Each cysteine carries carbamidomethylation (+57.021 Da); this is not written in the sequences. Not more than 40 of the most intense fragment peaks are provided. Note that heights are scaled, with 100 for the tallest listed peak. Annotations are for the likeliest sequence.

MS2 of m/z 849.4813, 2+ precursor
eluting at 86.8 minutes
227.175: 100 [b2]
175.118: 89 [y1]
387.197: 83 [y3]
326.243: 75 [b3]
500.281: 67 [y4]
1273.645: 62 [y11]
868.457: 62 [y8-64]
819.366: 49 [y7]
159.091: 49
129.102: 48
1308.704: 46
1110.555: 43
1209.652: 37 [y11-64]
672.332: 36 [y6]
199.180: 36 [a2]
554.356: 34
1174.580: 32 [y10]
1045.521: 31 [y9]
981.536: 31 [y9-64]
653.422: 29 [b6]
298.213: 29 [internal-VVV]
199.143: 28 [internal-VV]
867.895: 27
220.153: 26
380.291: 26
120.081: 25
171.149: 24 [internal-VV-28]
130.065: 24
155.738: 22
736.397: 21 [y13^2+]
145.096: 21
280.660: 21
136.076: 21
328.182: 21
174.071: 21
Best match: LLVVVELLM[Oxidation]GDIPDR (prob. 99%)
Molecular formula: C76H132N18O23S; Mass error: +2.8 ppm; Intensity explained: 66%; Backbone bonds with an ion: 10 of 14; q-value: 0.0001; From protein: PCI domain-containing protein (ASPBRDRAFT_112510, A0A1L9V346); Location: 437-451; Neutral mass: 1696.948 Da

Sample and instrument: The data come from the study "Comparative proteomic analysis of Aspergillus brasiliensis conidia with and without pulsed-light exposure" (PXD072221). Source organism: Aspergillus brasiliensis CBS 101740. Protease used: trypsin. The experiment used Q Exactive HF as its mass spectrometer.